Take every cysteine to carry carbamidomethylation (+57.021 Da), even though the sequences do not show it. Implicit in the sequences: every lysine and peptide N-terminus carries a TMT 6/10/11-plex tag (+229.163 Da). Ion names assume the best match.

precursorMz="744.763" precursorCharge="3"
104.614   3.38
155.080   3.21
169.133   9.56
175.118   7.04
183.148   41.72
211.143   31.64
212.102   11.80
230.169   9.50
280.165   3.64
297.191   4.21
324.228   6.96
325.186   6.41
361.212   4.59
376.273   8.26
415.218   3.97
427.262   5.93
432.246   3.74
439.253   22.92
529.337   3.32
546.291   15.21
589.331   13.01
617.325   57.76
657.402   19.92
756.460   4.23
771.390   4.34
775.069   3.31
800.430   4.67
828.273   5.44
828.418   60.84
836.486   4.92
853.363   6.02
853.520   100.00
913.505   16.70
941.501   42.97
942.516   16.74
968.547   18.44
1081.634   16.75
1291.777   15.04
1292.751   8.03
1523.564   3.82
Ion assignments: 155.08 int(PG); 175.12 y1; 183.15 int(LP-CO); 211.14 int(LP); 212.10 int(PGG); 230.17 intact tag; 324.23 int(LPL); 325.19 int(PGGL); 361.21 b1; 427.26 y8++; 432.25 b2; 439.25 int(PLLD); 529.34 y4; 546.29 b4; 589.33 a5; 617.33 b5; 657.40 y6; 756.46 y7; 771.39 b7; 828.42 b8; 836.49 y8-NH3; 853.52 y8; 913.51 a9; 941.50 b9; 968.55 y9; 1081.63 y10; 1291.78 y12
Best candidate: MAGGAPGGLPLLDPVGALQLR
Certainty: confident, 99%
Could also be: none close
Modifications: only the fixed ones; Monoisotopic mass: 2231.2663 Da; Share of listed intensity explained: 87%; Cleavages seen: 14 of 20; Measured neutral mass: 2231.267 Da

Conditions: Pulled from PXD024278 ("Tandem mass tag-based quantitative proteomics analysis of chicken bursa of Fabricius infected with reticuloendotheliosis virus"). The origin of the sample is Gallus gallus. The sample: strain: specific-pathogen-free chicken; material: bursa of Fabricius; fraction: 5. Enzymatic digestion was performed using trypsin. Data were collected with HCD fragmentation on Q Exactive Plus.